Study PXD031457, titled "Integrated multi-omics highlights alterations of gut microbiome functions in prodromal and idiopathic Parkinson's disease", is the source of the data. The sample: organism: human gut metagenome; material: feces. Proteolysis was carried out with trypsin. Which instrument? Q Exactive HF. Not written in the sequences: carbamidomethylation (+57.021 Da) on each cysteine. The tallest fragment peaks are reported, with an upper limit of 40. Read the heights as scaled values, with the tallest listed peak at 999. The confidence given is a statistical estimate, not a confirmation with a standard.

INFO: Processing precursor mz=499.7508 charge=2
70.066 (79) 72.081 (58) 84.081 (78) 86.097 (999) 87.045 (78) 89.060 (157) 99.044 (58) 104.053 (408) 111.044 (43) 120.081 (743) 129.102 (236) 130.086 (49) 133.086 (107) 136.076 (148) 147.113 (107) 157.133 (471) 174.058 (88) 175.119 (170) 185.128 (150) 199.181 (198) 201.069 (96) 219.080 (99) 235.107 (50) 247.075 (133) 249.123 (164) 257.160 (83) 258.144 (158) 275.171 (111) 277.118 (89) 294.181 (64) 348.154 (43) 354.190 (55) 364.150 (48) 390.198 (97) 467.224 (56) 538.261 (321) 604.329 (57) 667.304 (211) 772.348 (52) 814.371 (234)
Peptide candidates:
1. ALFEAYER, secure, 99%
Modifications: none
Calculated mass: 997.4869 Da
Precursor mass error: +0.2 ppm
Matched intensity: 60%
Cleavages seen: 5 of 7
Neutral mass: 997.487 Da
What each peak is: 175.119 = y1, 467.224 = y3, 538.261 = y4, 667.304 = y5, 814.371 = y6, 185.128 = b2, 157.133 = a2, 235.107 = internal-AY, 249.123 = internal-FE-CO, 277.118 = internal-FE, 348.154 = internal-FEA, 364.150 = internal-EAY, 390.198 = internal-LFE, 86.097 = immonium L/I, 120.081 = immonium F, 136.076 = immonium Y